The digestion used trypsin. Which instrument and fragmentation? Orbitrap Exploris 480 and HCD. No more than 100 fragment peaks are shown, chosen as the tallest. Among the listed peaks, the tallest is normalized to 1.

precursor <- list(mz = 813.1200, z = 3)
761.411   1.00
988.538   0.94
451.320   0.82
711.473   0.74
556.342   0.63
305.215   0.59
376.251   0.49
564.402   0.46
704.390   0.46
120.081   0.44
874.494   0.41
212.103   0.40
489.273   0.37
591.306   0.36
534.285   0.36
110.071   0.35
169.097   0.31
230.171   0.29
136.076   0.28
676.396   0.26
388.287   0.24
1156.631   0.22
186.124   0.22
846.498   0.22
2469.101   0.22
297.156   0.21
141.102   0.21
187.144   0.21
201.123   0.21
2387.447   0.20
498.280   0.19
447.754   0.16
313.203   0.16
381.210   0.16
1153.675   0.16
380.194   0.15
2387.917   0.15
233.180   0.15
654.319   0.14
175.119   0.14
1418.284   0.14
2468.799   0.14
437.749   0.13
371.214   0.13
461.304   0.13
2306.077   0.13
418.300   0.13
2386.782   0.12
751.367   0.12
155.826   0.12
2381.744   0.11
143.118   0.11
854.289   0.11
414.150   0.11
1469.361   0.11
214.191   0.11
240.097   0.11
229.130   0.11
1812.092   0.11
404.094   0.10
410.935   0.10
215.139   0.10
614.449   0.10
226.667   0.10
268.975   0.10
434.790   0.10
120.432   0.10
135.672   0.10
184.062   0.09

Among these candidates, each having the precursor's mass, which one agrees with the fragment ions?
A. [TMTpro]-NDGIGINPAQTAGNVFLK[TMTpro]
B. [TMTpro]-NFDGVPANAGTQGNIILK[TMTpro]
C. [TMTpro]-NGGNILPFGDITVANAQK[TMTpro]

Final answer: A, [TMTpro]-NDGIGINPAQTAGNVFLK[TMTpro]. Matched b and y fragment ions: 10 for A, 2 for B and 1 for C.

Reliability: confident
Fragment matches: 451.32 -> y1, 564.40 -> y2, 711.47 -> y3, 534.29 -> b2, 591.31 -> b3, 704.39 -> b4, 761.41 -> b5, 874.49 -> b6, 988.54 -> b7, 1156.63 -> b9, 676.40 -> a4, 846.50 -> a6, 297.16 -> int PAQ, 120.08 -> imm(F), 305.22 -> cleaved tag